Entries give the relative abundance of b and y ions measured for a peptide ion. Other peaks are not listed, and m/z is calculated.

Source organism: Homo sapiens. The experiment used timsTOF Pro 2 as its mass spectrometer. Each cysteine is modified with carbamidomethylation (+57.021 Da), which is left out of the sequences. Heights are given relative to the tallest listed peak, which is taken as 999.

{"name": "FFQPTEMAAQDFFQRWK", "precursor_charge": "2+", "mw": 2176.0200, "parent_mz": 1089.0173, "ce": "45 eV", "mz": [333.1921, 423.2027, 617.3518, 764.4202, 881.3862, 911.4886, 1026.5156, 1154.5741, 1225.6113, 1296.6484], "RelativeIntensity": [888, 696, 525, 888, 616, 747, 999, 777, 626, 888], "ann": ["y2", "b3", "y4", "y5", "b7", "y6", "y7", "y8", "y9", "y10"]}

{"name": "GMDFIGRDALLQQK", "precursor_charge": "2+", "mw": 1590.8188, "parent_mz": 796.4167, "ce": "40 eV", "mz": [403.2299, 516.3140, 629.3981, 700.4352, 892.3982, 963.4353, 1028.5847, 1076.5193, 1189.6034, 1317.6620, 1445.7206], "RelativeIntensity": [546, 710, 539, 640, 999, 484, 710, 468, 859, 554, 312], "ann": ["y3", "y4", "y5", "y6", "b8", "b9", "y9", "b10", "b11", "b12", "b13"]}

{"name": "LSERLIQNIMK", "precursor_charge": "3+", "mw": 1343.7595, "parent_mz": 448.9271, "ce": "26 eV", "mz": [278.1533, 330.1660, 486.2671, 505.2803, 508.3077, 534.3140, 572.8290, 599.3511, 616.3450, 633.3389, 712.4352, 840.4938, 859.5070, 954.5367], "RelativeIntensity": [170, 275, 358, 272, 339, 329, 299, 436, 999, 135, 143, 137, 170, 164], "ann": ["y2", "b3", "b4", "y4", "y8++", "b9++", "y9++", "b5", "y10++", "y5", "b6", "b7", "y7", "b8"]}

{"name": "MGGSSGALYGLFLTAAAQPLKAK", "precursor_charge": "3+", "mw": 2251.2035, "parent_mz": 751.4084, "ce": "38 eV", "mz": [246.0907, 333.1227, 346.2449, 420.1548, 477.1762, 499.8033, 548.2133, 556.3817, 629.8795, 661.2974, 684.4403, 714.9323, 755.4774, 796.4640, 824.3607, 826.5145, 853.0060, 881.3822, 888.5245, 897.5516, 917.0353, 960.5513, 994.4662, 998.5993, 1004.0673, 1032.5780, 1061.0887, 1111.6833, 1141.5347, 1254.6188, 1258.7518, 1371.8358, 1428.8573], "RelativeIntensity": [281, 364, 357, 271, 326, 398, 185, 230, 360, 440, 223, 299, 288, 268, 76, 237, 460, 367, 470, 440, 529, 213, 271, 261, 357, 367, 999, 481, 367, 233, 391, 258, 185], "ann": ["b3", "b4", "y3", "b5", "b6", "y10++", "b7", "y5", "y12++", "b8", "y6", "y14++", "y7", "y15++", "b9", "y8", "y16++", "b10", "y17++", "y9", "y18++", "y19++", "b11", "y10", "y20++", "y21++", "y22++", "y11", "b12", "b13", "y12", "y13", "y14"]}

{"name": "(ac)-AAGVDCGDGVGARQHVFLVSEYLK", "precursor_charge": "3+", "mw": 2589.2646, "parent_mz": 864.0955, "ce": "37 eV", "mz": [242.1135, 341.1819, 423.2602, 552.3028, 639.3348, 747.3311, 796.8654, 823.9543, 870.3995, 926.9416, 988.0234, 998.5557, 1068.0387, 1084.5131, 1125.5522, 1175.0864, 1203.5972, 1222.5868, 1234.6830], "RelativeIntensity": [999, 436, 530, 460, 375, 408, 413, 952, 272, 619, 441, 174, 624, 403, 408, 145, 413, 333, 202], "ann": ["b3", "b4", "y3", "y4", "y5", "b15++", "b16++", "y14++", "b17++", "b18++", "y18++", "y8", "y19++", "b21++", "y20++", "y21++", "y22++", "b23++", "y10"]}

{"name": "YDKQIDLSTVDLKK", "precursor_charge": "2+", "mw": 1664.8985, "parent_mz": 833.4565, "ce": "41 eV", "mz": [388.2918, 407.1925, 503.3188, 535.2511, 602.3872, 648.3351, 703.4349, 763.3621, 876.4462, 903.5510, 963.4782, 1018.5779, 1131.6620, 1163.5942, 1259.7206, 1278.6212, 1391.7053, 1519.8003], "RelativeIntensity": [647, 999, 536, 72, 687, 376, 471, 616, 384, 919, 591, 711, 480, 695, 576, 711, 503, 392], "ann": ["y3", "b3", "y4", "b4", "y5", "b5", "y6", "b6", "b7", "y8", "b8", "y9", "y10", "b10", "y11", "b11", "b12", "b13"]}

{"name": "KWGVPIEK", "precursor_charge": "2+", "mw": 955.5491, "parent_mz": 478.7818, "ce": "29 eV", "mz": [276.1554, 315.1815, 372.2030, 389.2395, 471.2714, 486.2922, 568.3242, 585.3607, 642.3821, 681.4083, 810.4509, 828.4614], "RelativeIntensity": [201, 181, 250, 174, 341, 999, 283, 56, 756, 339, 203, 812], "ann": ["y2", "b2", "b3", "y3", "b4", "y4", "b5", "y5", "y6", "b6", "b7", "y7"]}

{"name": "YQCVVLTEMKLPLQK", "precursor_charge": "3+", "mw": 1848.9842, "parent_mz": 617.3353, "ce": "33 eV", "mz": [452.1598, 485.3082, 544.3126, 598.3923, 600.8547, 650.2966, 650.3889, 699.9231, 763.3807, 779.9384, 843.9677, 864.4284, 986.5703, 1087.6180], "RelativeIntensity": [999, 682, 393, 510, 827, 661, 523, 930, 606, 909, 551, 455, 558, 351], "ann": ["b3", "y4", "y9++", "y5", "y10++", "b5", "y11++", "y12++", "b6", "y13++", "y14++", "b7", "y8", "y9"]}

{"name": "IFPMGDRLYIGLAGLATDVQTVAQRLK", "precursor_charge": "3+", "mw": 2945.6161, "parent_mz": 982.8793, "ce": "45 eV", "mz": [358.2125, 472.2878, 489.2530, 521.8220, 544.3566, 547.2786, 579.3355, 603.8206, 615.3937, 629.8593, 632.3314, 661.3014, 665.3779, 688.8734, 714.4621, 721.9199, 724.3920, 750.4307, 752.9027, 809.4447, 815.5098, 817.4025, 844.9633, 871.0020, 930.4866, 943.5684, 1002.5348, 1042.6367, 1093.5499, 1157.6637, 1206.6340, 1258.7114, 1263.6554, 1329.7485, 1343.7391, 1344.2206, 1400.7626, 1447.7766, 1499.8540], "RelativeIntensity": [548, 725, 335, 999, 431, 548, 502, 441, 320, 527, 375, 238, 664, 542, 629, 406, 578, 603, 441, 720, 380, 360, 781, 654, 309, 385, 451, 619, 700, 614, 249, 675, 355, 335, 684, 96, 512, 208, 243], "ann": ["b3", "y8++", "b4", "y9++", "y4", "b9++", "y10++", "b10++", "y5", "y11++", "b11++", "b6", "y12++", "b12++", "y6", "y13++", "b13++", "y14++", "b14++", "b15++", "y7", "b7", "b16++", "y17++", "b8", "y8", "b19++", "y9", "b9", "y10", "b10", "y11", "b11", "y12", "y25++", "b25++", "b26++", "b13", "y14"]}